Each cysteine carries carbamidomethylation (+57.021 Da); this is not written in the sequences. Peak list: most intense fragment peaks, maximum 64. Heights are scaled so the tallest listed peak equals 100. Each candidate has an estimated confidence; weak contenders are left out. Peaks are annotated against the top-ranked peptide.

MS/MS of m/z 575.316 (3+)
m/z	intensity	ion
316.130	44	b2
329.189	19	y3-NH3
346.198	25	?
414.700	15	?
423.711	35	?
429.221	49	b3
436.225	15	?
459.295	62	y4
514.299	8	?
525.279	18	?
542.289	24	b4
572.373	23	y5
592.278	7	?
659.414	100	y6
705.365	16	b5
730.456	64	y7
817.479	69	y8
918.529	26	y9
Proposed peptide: WELIYTTSASILQAK (almost certain)
Cleavages seen: 10 of 14; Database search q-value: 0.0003; Measured neutral mass: 1722.926 Da; Stretches of unproven order: W1-E2, L12-K15

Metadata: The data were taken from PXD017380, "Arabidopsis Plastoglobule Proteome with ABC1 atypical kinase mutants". organism=Arabidopsis thaliana. The proteins were cleaved with trypsin. MS instrument: Q Exactive.